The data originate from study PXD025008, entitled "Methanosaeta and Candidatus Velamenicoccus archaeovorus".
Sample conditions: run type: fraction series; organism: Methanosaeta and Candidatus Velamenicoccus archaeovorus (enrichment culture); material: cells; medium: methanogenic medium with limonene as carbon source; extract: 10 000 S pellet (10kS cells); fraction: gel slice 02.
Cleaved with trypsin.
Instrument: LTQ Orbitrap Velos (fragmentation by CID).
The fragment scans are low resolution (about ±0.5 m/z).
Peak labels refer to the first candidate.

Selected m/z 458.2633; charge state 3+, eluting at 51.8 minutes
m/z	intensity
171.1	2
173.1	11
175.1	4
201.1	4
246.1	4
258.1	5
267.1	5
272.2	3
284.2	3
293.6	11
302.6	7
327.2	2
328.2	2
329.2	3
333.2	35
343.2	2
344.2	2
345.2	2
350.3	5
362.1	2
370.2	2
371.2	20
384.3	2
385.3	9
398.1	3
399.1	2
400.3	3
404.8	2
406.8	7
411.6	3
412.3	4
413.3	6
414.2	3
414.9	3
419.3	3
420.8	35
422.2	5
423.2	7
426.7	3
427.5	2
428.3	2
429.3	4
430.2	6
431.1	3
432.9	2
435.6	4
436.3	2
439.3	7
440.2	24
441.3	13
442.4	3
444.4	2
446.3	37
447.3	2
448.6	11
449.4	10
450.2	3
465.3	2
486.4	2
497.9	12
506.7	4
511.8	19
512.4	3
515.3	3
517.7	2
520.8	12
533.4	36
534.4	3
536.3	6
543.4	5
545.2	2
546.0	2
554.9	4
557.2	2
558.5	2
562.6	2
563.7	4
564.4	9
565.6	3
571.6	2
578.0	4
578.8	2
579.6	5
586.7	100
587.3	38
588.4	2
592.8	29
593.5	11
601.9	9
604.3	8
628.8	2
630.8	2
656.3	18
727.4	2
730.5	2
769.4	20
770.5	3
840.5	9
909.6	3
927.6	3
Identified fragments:
175.1 y1 +R
246.1 y2 +A
333.2 y3 +S
446.3 y4 +L
533.4 y5 +S
604.3 y6 +A
601.9 y11++
171.1 b2 +GL
284.2 b3 +L
412.3 b4 +K
656.3 b6 +DE
769.4 b7 +I
385.3 b7++
840.5 b8 +A
420.8 b8++
520.8 b10++ +SL
564.4 b11++ +S
515.3 y5-H2O
587.3 y6-NH3
592.8 y11-H2O++
511.8 b10-H2O++
447.3 y4 isotope
534.4 y5 isotope
588.4 y6-NH3 isotope
770.5 b7 isotope
Suggested sequence: GLLKDEIASLSAR (prob. 0.99)
Mods: none
Elemental formula: C59H105N17O20
Precursor error: -3.0 ppm
Share of listed intensity explained: 45%
Cleavages seen: 10 of 12
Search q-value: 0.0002
Neutral mass: 1371.768 Da
Residues the ladder does not order: G1-L2, D5-E6